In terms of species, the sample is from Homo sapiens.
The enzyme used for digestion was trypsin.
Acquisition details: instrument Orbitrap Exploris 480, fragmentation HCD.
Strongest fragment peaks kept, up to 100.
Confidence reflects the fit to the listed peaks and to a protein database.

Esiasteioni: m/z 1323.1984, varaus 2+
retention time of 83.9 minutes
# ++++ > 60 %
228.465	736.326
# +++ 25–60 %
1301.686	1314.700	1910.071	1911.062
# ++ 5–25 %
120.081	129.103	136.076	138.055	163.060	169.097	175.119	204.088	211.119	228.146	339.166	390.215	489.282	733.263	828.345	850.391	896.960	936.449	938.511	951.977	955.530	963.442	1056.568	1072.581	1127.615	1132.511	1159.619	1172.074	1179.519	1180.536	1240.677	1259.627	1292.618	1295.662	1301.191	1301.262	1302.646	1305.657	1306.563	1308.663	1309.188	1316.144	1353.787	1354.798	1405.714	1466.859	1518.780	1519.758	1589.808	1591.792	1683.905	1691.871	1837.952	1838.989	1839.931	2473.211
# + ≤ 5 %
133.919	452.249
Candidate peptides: {"ARETYDNISEILIATPLQQVASGR": "very high, 99%"}
Mods: none | Formula: C114H189N33O39 | Precursor error: +0.1 ppm | Matched intensity: 48% | Cleavages seen: 12 of 23 | Protein: Lysine-specific demethylase 4D (KDM4D, Q6B0I6) | Order not shown by the fragments: A1-R2, E3-D6, N7-I8, S9-E10, P16-Q19, A21-G23
Fragment assignments: imm(Y) at 136.076, y(1) at 175.119, b(2)-NH3 at 211.119, b(2) at 228.146, y(4) at 390.215, y(5) at 489.282, b(6) at 736.326, y(9)-NH3 at 938.511, y(9) at 955.530, b(8) at 963.442, y(10) at 1056.568, y(11) at 1127.615, b(10) at 1179.519, y(12) at 1240.677, b(11) at 1292.618, prec-NH3(2+) at 1314.700, y(13) at 1353.787, y(13)+i at 1354.798, b(12) at 1405.714, y(14) at 1466.859, b(13) at 1518.780, b(14) at 1589.808, y(18) at 1910.071, y(18)+i at 1911.062